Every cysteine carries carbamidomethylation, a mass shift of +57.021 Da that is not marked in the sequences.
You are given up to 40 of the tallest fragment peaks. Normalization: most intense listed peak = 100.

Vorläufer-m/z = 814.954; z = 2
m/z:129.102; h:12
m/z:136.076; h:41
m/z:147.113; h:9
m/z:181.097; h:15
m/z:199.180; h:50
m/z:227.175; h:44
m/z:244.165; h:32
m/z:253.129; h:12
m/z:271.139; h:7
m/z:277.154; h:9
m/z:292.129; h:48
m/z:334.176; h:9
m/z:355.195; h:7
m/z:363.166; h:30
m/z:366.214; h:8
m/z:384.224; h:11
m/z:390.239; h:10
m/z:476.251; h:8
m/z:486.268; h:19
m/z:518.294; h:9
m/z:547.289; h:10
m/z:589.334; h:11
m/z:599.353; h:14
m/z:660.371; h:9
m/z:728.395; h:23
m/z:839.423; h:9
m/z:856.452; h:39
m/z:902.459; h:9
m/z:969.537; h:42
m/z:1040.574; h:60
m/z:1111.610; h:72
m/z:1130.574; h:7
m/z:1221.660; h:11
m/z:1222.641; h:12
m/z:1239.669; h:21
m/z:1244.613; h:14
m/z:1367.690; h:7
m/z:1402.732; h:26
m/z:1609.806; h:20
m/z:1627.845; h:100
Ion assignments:
mz,ion
147.113,y1
244.165,y2
486.268,y4
599.353,y5
728.395,y6
856.452,y7
969.537,y8
1040.574,y9
1111.610,y10
1239.669,y11
1402.732,y12
227.175,b2
390.239,b3
518.294,b4
589.334,b5
660.371,b6
129.102,y1-H2O
355.195,y3-NH3
839.423,y7-NH3
1221.660,y11-H2O
1222.641,y11-NH3
199.180,a2
271.139,int QAA
277.154,int IY
292.129,int YQ
363.166,int YQA
384.224,int QAAL
476.251,int IYQA
136.076,Y immonium
Best hit: LIYQAALQELNQPK (99%)
PTMs: none
Chemical formula: C74H121N19O22
Theoretical neutral mass: 1627.8934 Da
Explained intensity: 77%
Cleavages seen: 11 of 13

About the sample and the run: In terms of species, the sample is from Arabidopsis thaliana. Experimental condition: strain: Col-0; material: root; treatment: biotin 150 µM, 1 h; extract: streptavidin pull-down of biotinylated proteins. The protease here was trypsin. Spectra from Q Exactive HF. Peaks come from MaxQuant's processed lists, in which most multiply charged fragments are given as 1+.